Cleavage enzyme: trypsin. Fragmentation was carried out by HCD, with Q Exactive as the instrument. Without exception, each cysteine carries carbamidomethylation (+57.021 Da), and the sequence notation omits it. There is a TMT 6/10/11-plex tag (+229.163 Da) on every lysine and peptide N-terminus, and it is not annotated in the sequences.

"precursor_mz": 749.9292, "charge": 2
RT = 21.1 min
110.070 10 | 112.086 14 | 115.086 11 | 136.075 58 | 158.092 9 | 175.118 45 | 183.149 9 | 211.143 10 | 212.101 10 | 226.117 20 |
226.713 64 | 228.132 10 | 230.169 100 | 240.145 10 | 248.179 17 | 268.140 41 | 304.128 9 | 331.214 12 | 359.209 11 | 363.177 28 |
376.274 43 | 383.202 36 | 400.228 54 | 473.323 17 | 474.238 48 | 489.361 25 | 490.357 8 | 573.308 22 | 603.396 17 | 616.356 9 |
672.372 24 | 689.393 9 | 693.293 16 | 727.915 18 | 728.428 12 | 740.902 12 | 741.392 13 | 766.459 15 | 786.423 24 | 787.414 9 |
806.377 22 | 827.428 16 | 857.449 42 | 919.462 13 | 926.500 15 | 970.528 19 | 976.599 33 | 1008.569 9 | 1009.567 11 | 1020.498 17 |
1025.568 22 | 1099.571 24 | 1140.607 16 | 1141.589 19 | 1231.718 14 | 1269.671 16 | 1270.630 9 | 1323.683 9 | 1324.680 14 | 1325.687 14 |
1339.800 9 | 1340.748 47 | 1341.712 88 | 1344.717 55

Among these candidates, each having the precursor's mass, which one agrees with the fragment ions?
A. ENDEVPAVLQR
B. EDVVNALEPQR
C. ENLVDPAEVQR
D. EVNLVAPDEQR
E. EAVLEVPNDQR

EDVVNALEPQR, listed as B.

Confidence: 90%
Fragment assignments: 175.118 [y1+ +R], 400.228 [y3+ +PQ], 827.428 [y7+], 926.500 [y8+ +V], 1025.568 [y9+ +V], 1140.607 [y10+ +D], 359.209 [b1+ +E], 474.238 [b2+ +D], 573.308 [b3+ +V], 672.372 [b4+ +V], 786.423 [b5+ +N], 857.449 [b6+ +A], 970.528 [b7+ +L], 1099.571 [b8+ +E], 1324.680 [b10+ +PQ], 158.092 [y1-NH3+], 383.202 [y3-NH3+], 331.214 [a1+], 740.902 [parent-H2O++], 741.392 [parent-NH3++], 112.086 [immonium R-NH3], 230.169 [tag ion], 787.414 [b5+ iso1], 1325.687 [b10+ iso1]